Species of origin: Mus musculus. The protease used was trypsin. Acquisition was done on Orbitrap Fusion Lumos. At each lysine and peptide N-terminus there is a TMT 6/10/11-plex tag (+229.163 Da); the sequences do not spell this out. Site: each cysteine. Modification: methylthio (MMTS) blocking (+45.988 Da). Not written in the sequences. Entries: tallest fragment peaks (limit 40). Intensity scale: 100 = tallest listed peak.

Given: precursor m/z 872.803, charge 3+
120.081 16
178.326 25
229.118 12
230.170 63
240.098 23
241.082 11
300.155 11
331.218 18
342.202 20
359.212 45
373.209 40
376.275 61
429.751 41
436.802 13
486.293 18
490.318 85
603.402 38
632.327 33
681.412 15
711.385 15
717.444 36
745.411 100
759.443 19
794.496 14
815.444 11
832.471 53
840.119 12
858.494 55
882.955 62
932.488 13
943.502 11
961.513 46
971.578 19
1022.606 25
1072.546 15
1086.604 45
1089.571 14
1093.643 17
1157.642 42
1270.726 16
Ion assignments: {"376.28": "y1 +K", "490.32": "y2 +N", "603.40": "y3 +I", "717.44": "y4 +N", "832.47": "y5 +D", "961.51": "y6 +E", "1089.57": "y7 +Q", "331.22": "b1 +T", "632.33": "b4 +PM(+15.99)G", "745.41": "b5 +I", "858.49": "b6 +I", "971.58": "b7 +L", "1086.60": "b8 +D", "1157.64": "b9 +A", "1270.73": "b10 +L", "815.44": "y5-NH3", "943.50": "y6-H2O", "1072.55": "y7-NH3", "681.41": "b5-CH4SO", "794.50": "b6-CH4SO", "1022.61": "b8-CH4SO", "1093.64": "b9-CH4SO", "229.12": "int(LD)", "300.16": "int(LDA)", "342.20": "int(ILD)", "230.17": "tag ion"}
Matches:
1) TPM(+15.99)GIILDALEQQEDNINK	99%
Modified residues: oxidation on M3
Elemental formula: C107[13C]8H192N26[15N]2O38S
Monoisotopic mass: 2615.3882 Da
Species: Mus musculus
Observed mass: 2615.387 Da